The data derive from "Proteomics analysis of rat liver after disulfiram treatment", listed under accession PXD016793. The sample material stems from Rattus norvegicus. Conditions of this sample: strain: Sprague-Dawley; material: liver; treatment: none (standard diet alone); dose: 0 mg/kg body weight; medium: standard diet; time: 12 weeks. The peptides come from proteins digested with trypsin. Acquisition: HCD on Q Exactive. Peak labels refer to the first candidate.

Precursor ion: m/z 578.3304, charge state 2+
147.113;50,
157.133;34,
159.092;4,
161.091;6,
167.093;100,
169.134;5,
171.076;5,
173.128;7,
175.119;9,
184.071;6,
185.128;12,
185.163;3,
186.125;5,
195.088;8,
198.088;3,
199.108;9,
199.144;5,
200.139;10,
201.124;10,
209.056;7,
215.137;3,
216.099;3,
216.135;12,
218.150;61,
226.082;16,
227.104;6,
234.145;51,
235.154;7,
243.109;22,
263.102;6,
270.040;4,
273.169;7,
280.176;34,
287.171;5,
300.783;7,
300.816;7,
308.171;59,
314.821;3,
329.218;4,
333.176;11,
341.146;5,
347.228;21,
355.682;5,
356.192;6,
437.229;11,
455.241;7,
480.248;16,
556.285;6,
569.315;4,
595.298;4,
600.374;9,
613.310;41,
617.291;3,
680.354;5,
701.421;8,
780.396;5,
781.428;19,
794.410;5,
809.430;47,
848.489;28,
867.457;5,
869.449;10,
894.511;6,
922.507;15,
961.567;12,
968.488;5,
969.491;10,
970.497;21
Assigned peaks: y1+ = 147.11; a1+ = 167.09; int(LS-CO) = 173.13; int(LS) = 201.12; y2-H2O+ = 216.14; y2+ = 234.15; a2+ = 280.18; b2+ = 308.17; y3-H2O+ = 329.22; y3+ = 347.23; b6++ = 355.68; b3-H2O+ = 437.23; b3+ = 455.24; b4+ = 556.29; precursor-H2O++ = 569.32; b5-H2O+ = 595.30; y6+ = 600.37; b5+ = 613.31; y7+ = 701.42; b7+ = 809.43; y8+ = 848.49; b8+ = 922.51; y9+ = 961.57
Match: H(+57.02)LFTGPVLSK - about even, 60% / (+57.02)-HLFTGPVLSK - less likely, 30%
Too few site-determining ions to place the modification firmly.
Source protein: Fumarylacetoacetase (Fah, P25093)
Position in protein: 48-57
Protein's organism: Rattus norvegicus
Observed mass: 1154.646 Da